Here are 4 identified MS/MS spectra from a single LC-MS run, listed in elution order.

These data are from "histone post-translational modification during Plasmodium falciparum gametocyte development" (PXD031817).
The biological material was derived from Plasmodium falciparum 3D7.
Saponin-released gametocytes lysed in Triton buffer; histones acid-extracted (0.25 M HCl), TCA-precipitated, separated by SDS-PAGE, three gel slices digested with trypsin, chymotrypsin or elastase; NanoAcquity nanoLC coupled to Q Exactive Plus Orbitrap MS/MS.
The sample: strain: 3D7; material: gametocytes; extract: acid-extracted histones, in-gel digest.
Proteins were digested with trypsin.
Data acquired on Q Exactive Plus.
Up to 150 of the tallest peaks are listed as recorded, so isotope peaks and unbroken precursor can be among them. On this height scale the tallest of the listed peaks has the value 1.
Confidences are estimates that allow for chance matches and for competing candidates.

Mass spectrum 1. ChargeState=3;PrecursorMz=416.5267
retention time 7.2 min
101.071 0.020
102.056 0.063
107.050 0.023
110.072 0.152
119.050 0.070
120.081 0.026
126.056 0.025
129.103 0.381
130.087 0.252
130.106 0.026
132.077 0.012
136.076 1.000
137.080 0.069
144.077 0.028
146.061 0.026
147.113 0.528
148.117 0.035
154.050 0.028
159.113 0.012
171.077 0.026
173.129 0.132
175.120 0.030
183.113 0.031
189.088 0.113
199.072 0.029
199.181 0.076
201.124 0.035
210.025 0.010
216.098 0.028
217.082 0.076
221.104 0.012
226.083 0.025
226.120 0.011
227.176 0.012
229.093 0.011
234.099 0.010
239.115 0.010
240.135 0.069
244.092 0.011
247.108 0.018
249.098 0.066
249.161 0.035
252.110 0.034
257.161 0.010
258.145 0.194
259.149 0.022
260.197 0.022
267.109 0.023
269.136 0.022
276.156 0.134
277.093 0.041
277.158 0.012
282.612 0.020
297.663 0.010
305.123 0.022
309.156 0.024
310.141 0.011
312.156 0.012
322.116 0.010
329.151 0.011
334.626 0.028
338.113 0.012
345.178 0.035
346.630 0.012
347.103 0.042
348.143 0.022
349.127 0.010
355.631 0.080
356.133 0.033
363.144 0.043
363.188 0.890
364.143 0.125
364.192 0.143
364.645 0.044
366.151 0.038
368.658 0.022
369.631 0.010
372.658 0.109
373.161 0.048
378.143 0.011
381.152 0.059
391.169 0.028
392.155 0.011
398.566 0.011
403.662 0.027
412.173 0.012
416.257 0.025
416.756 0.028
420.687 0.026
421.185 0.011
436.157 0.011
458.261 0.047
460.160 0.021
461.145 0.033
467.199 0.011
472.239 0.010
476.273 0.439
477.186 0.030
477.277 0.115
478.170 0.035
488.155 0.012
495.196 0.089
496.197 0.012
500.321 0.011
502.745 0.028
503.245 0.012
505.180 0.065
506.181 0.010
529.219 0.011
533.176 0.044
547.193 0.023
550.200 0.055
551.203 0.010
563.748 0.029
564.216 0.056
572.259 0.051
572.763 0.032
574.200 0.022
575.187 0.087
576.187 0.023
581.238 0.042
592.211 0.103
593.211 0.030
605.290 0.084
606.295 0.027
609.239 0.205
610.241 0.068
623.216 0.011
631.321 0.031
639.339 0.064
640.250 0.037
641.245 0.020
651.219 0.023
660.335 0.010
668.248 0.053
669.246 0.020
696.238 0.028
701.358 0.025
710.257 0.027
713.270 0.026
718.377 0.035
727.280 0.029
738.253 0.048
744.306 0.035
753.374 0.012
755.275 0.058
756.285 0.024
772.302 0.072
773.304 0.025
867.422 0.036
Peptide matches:
  NEHNNYISEK 99%
Modifications: none
Observed mass: 1246.558 Da
Fragment assignments: 147.113 y_1+, 276.156 y_2+, 363.188 y_3+, 476.273 y_4+, 639.339 y_5+, 753.374 y_6+, 867.422 y_7+, 502.745 y_8++, 244.092 b_2+, 381.152 b_3+, 495.196 b_4+, 609.239 b_5+, 305.123 b_5++, 772.302 b_6+, 129.103 y_1-H2O+, 130.087 y_1-NH3+, 258.145 y_2-H2O+, 345.178 y_3-H2O+, 458.261 y_4-H2O+, 226.083 b_2-H2O+, 363.144 b_3-H2O+, 477.186 b_4-H2O+, 478.170 b_4-NH3+, 592.211 b_5-NH3+, 755.275 b_6-NH3+, 378.143 b_6-NH3++, 216.098 a_2+, 467.199 a_4+, 744.306 a_6+, 173.129 IS-CO internal, 183.113 IS-H2O internal, 189.088 SE-CO internal, 199.072 SE-H2O internal, 201.124 IS internal, 217.082 SE internal, 229.093 NN internal, 239.115 EH-CO internal, 249.098 EH-H2O internal, 249.161 YI-CO internal, 252.110 HN internal, 267.109 EH internal, 277.158 YI internal, 366.151 HNN internal, 392.155 NNY internal, 529.219 HNNY internal, 102.056 immonium E, 110.072 immonium H, 136.076 immonium Y, 130.106 y_1-H2O+ 13C, 137.080 immonium Y 13C, 148.117 y_1+ 13C, 259.149 y_2-H2O+ 13C, 364.192 y_3+ 13C, 477.277 y_4+ 13C, 496.197 b_4+ 13C, 503.245 y_8++ 13C, 593.211 b_5-NH3+ 13C, 610.241 b_5+ 13C, 756.285 b_6-NH3+ 13C, 773.304 b_6+ 13C

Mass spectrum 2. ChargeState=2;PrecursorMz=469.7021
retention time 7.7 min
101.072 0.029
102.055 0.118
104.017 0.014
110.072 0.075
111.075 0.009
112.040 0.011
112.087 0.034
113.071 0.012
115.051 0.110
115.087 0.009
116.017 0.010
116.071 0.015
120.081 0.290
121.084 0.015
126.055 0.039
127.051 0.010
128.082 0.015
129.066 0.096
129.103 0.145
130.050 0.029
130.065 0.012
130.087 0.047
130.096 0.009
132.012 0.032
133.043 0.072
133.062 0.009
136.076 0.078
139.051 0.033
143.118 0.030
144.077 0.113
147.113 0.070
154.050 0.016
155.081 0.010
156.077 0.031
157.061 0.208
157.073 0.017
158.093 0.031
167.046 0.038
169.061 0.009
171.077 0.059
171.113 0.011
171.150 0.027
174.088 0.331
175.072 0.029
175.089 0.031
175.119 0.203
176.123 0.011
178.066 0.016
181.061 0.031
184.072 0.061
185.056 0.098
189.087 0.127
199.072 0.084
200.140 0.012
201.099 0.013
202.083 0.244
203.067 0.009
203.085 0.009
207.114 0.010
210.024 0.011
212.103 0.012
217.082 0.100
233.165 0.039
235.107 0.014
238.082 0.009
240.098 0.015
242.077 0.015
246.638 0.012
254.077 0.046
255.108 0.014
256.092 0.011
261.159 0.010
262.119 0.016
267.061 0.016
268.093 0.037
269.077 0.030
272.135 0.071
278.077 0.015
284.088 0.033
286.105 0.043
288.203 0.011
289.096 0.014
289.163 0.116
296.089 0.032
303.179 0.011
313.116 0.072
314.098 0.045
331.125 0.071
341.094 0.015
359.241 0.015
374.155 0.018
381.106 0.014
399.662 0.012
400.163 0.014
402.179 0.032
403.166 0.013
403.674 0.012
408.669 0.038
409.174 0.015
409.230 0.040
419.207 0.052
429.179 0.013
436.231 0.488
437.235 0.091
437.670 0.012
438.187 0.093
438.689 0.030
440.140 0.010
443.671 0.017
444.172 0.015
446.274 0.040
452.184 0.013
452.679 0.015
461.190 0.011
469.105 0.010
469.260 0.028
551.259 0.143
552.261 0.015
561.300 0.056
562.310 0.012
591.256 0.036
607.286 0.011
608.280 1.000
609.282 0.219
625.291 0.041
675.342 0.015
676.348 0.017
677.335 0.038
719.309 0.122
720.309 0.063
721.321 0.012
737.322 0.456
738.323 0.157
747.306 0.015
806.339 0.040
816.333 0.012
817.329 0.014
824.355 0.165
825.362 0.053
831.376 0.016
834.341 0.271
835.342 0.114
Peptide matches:
  NSEGDFNR 99%
Modifications: none
Observed mass: 937.390 Da
Fragment assignments: 175.119 y_1+, 289.163 y_2+, 436.231 y_3+, 551.259 y_4+, 608.280 y_5+, 737.322 y_6+, 824.355 y_7+, 202.083 b_2+, 331.125 b_3+, 158.093 y_1-NH3+, 272.135 y_2-NH3+, 419.207 y_3-NH3+, 591.256 y_5-NH3+, 719.309 y_6-H2O+, 806.339 y_7-H2O+, 403.674 y_7-H2O++, 184.072 b_2-H2O+, 185.056 b_2-NH3+, 313.116 b_3-H2O+, 314.098 b_3-NH3+, 174.088 a_2+, 461.190 p-NH3++, 189.087 SE-CO internal, 199.072 SE-H2O internal, 217.082 SE internal, 262.119 FN internal, 102.055 immonium E, 112.087 immonium R-NH3, 120.081 immonium F, 121.084 immonium F 13C, 175.089 a_2+ 13C, 176.123 y_1+ 13C, 203.085 b_2+ 13C, 437.235 y_3+ 13C, 552.261 y_4+ 13C, 609.282 y_5+ 13C, 720.309 y_6-H2O+ 13C, 738.323 y_6+ 13C, 825.362 y_7+ 13C

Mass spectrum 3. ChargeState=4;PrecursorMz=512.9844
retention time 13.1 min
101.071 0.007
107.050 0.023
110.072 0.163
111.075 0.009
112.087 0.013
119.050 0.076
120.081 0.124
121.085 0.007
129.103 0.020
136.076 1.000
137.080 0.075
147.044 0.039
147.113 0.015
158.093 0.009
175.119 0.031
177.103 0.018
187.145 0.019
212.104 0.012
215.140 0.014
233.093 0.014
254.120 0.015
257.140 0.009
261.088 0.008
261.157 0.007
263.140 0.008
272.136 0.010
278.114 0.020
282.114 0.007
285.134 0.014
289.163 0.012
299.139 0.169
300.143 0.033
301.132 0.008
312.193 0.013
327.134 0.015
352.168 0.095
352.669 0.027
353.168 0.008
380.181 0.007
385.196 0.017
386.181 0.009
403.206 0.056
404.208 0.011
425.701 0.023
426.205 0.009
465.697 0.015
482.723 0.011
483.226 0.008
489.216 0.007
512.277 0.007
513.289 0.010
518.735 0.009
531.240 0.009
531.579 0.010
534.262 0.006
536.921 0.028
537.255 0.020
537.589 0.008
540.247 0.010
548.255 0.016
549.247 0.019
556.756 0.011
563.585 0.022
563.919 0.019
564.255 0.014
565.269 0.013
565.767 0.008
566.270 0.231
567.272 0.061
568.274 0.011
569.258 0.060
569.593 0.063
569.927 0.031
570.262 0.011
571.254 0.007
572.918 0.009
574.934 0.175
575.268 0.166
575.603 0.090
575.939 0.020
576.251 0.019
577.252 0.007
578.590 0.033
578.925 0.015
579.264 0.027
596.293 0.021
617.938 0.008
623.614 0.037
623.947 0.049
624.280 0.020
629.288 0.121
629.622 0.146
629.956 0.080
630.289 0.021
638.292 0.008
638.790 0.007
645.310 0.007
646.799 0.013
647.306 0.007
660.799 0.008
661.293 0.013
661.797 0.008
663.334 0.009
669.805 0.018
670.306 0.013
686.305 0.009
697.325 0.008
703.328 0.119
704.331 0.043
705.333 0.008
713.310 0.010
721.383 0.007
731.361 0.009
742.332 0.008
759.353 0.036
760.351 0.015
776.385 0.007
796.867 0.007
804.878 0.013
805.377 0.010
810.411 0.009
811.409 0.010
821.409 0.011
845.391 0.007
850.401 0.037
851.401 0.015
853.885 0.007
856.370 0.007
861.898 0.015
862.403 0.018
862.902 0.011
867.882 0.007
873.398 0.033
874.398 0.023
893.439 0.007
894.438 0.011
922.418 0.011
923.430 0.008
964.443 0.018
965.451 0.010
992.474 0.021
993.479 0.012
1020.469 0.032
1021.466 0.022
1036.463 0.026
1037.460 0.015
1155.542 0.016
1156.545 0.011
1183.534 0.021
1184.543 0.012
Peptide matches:
  YYNNRPNYNFHYNNR 99%
Modifications: none
Observed mass: 2047.908 Da
Fragment assignments: 175.119 y_1+, 289.163 y_2+, 403.206 y_3+, 566.270 y_4+, 703.328 y_5+, 352.168 y_5++, 850.401 y_6+, 425.701 y_6++, 964.443 y_7+, 482.723 y_7++, 669.805 y_10++, 804.878 y_12++, 536.921 y_12+++, 861.898 y_13++, 574.934 y_13+++, 629.288 y_14+++, 327.134 b_2+, 922.418 b_7+, 742.332 b_11++, 158.093 y_1-NH3+, 272.136 y_2-NH3+, 385.196 y_3-H2O+, 386.181 y_3-NH3+, 548.255 y_4-H2O+, 549.247 y_4-NH3+, 686.305 y_5-NH3+, 661.293 y_10-NH3++, 299.139 a_2+, 212.104 PN internal, 257.140 FH-CO internal, 278.114 YN internal, 285.134 FH internal, 301.132 HY internal, 110.072 immonium H, 112.087 immonium R-NH3, 120.081 immonium F, 136.076 immonium Y, 111.075 immonium H 13C, 121.085 immonium F 13C, 137.080 immonium Y 13C, 300.143 a_2+ 13C, 352.669 y_5++ 13C, 353.168 y_5++ 13C2, 404.208 y_3+ 13C, 426.205 y_6++ 13C, 483.226 y_7++ 13C, 537.255 y_12+++ 13C, 537.589 y_12+++ 13C2, 567.272 y_4+ 13C, 568.274 y_4+ 13C2, 575.268 y_13+++ 13C, 575.603 y_13+++ 13C2, 575.939 y_13+++ 13C3, 629.622 y_14+++ 13C, 629.956 y_14+++ 13C2, 630.289 y_14+++ 13C3, 661.797 y_10-NH3++ 13C, 670.306 y_10++ 13C, 704.331 y_5+ 13C, 705.333 y_5+ 13C2, 805.377 y_12++ 13C, 851.401 y_6+ 13C, 862.403 y_13++ 13C, 862.902 y_13++ 13C2, 923.430 b_7+ 13C, 965.451 y_7+ 13C

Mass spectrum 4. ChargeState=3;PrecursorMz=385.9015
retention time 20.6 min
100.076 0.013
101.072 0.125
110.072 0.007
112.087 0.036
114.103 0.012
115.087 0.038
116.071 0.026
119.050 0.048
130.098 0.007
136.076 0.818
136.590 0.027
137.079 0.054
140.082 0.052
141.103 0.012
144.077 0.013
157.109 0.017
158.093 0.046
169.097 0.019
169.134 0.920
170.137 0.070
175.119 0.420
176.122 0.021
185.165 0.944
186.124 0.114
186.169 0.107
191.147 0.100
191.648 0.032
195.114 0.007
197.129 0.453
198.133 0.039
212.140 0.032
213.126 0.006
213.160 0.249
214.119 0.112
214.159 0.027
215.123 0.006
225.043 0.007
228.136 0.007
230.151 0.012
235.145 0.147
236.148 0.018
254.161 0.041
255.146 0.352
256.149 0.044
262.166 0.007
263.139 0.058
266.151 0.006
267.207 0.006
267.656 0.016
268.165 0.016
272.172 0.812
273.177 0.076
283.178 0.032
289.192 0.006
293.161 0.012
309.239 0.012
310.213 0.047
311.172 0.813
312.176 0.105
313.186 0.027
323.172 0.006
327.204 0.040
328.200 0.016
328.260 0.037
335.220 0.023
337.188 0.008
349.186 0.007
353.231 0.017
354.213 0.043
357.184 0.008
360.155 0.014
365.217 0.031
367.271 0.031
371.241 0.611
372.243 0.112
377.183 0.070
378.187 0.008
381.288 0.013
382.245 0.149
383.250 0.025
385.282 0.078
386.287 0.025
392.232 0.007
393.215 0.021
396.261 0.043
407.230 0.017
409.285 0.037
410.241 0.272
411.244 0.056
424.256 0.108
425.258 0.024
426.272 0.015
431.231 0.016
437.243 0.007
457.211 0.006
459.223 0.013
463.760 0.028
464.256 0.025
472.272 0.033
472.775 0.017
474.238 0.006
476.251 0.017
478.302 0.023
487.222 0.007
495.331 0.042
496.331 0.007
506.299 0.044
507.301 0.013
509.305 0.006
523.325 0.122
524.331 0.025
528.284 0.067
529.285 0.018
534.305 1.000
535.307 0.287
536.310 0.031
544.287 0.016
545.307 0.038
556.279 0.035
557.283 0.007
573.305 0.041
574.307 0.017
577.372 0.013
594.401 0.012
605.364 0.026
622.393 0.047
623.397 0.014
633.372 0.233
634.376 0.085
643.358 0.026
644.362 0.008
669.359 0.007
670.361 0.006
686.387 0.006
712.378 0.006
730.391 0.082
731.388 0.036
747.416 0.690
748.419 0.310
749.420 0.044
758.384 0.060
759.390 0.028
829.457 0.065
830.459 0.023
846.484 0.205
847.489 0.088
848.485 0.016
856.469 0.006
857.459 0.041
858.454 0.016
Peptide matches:
  LVPVNVYVPR 99%
Modifications: none
Observed mass: 1154.683 Da
Fragment assignments: 175.119 y_1+, 272.172 y_2+, 136.590 y_2++, 371.241 y_3+, 186.124 y_3++, 534.305 y_4+, 267.656 y_4++, 633.372 y_5+, 747.416 y_6+, 846.484 y_7+, 472.272 y_8++, 213.160 b_2+, 310.213 b_3+, 409.285 b_4+, 523.325 b_5+, 622.393 b_6+, 157.109 y_1-H2O+, 158.093 y_1-NH3+, 254.161 y_2-H2O+, 255.146 y_2-NH3+, 353.231 y_3-H2O+, 354.213 y_3-NH3+, 730.391 y_6-NH3+, 829.457 y_7-NH3+, 463.760 y_8-NH3++, 506.299 b_5-NH3+, 605.364 b_6-NH3+, 185.165 a_2+, 381.288 a_4+, 495.331 a_5+, 594.401 a_6+, 169.134 VP-CO internal, 197.129 VP internal, 214.119 VN internal, 235.145 VY-CO internal, 263.139 VY internal, 311.172 PVN internal, 313.186 VNV internal, 377.183 NVY internal, 410.241 VPVN internal, 476.251 VNVY internal, 573.305 PVNVY internal, 112.087 immonium R-NH3, 136.076 immonium Y, 137.079 immonium Y 13C, 170.137 VP-CO internal 13C, 176.122 y_1+ 13C, 186.169 a_2+ 13C, 198.133 VP internal 13C, 215.123 VN internal 13C, 236.148 VY-CO internal 13C, 256.149 y_2-NH3+ 13C, 273.177 y_2+ 13C, 312.176 PVN internal 13C, 372.243 y_3+ 13C, 378.187 NVY internal 13C, 411.244 VPVN internal 13C, 472.775 y_8++ 13C, 496.331 a_5+ 13C, 507.301 b_5-NH3+ 13C, 524.331 b_5+ 13C, 535.307 y_4+ 13C, 536.310 y_4+ 13C2, 574.307 PVNVY internal 13C, 623.397 b_6+ 13C, 634.376 y_5+ 13C, 731.388 y_6-NH3+ 13C, 748.419 y_6+ 13C, 749.420 y_6+ 13C2, 830.459 y_7-NH3+ 13C, 847.489 y_7+ 13C, 848.485 y_7+ 13C2